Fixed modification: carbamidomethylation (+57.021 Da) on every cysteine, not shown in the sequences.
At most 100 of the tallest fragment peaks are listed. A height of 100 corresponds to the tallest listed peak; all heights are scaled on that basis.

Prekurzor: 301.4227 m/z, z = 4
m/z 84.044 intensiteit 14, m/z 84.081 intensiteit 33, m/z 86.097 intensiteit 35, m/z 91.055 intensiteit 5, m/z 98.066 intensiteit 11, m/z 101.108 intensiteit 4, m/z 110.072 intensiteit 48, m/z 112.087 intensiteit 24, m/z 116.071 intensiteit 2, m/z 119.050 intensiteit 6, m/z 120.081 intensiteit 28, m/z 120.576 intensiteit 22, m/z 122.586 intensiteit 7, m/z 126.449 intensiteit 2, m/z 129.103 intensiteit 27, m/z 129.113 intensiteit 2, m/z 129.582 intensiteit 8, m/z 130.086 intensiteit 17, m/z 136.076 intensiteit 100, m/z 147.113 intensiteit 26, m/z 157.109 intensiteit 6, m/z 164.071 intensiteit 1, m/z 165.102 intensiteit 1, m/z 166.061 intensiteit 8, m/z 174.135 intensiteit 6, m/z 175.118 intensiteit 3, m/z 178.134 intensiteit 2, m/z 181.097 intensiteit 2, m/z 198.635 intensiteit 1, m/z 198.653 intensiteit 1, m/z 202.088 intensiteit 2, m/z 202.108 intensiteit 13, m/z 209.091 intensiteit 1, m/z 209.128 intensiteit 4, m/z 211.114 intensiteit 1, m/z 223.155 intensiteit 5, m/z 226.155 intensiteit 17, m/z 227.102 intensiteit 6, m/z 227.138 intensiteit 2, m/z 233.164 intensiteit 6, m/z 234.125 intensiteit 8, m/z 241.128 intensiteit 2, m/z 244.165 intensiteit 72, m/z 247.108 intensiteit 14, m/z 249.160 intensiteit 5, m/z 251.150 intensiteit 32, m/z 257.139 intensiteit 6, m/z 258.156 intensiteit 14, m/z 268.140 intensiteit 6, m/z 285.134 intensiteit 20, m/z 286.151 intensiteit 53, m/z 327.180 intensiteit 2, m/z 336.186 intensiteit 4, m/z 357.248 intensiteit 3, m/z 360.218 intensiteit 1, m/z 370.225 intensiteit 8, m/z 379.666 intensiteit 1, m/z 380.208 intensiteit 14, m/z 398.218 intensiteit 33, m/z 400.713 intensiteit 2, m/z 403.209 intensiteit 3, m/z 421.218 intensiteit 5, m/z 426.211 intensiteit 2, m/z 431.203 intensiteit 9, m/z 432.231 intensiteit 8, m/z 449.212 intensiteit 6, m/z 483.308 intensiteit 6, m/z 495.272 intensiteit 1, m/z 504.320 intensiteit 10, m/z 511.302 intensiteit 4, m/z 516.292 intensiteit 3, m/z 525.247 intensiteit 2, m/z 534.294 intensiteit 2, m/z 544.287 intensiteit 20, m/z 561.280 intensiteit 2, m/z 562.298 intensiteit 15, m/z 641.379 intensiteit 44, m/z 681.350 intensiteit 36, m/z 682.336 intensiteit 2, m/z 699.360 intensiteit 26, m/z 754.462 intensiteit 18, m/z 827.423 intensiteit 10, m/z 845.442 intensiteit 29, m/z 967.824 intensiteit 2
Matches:
- REYLHFIPK (prob. 98%)
Mods: none | Monoisotopic mass: 1201.6608 Da | Matched intensity: 77% | Protein match: Small ribosomal subunit protein uS17 N-terminal domain-containing protein (SMACR_02834, A0A8S8ZVD6) | Residues: 93-101
Fragment annotation: imm E-H2O = 84.044; imm K-NH3 = 84.081; imm L/I = 86.097; imm K = 101.108; imm H = 110.072; imm R-NH3 = 112.087; imm F = 120.081; y2^2 = 122.586; y1-H2O = 129.103; a1 = 129.113; y1-NH3 = 130.086; imm Y = 136.076; y1 = 147.113; int(LH-CO) = 223.155; y2-H2O = 226.155; y2-NH3 = 227.138; y2 = 244.165; int(LH) = 251.150; int(HF-CO) = 257.139; a2 = 258.156; b2-H2O = 268.140; int(HF) = 285.134; b2 = 286.151; y3 = 357.248; int(LHF) = 398.218; a3 = 421.218; b3-H2O = 431.203; b3 = 449.212; int(HFIP) = 495.272; y4 = 504.320; int(LHFI) = 511.302; b4-H2O = 544.287; int(YLHF) = 561.280; b4 = 562.298; y5 = 641.379; b5-H2O = 681.350; b5-NH3 = 682.336; b5 = 699.360; y6 = 754.462

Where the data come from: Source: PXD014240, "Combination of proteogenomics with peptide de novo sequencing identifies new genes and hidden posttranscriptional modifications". The analysed material came from Sordaria macrospora. Sample details: strain: R19027 (wild type); genotype: wild type; genome: PRJNA391581; material: mycelium; time: 7 days; medium: BMM liquid medium; method: trypsin digestion, pH 8. Proteins were subjected to digestion with trypsin.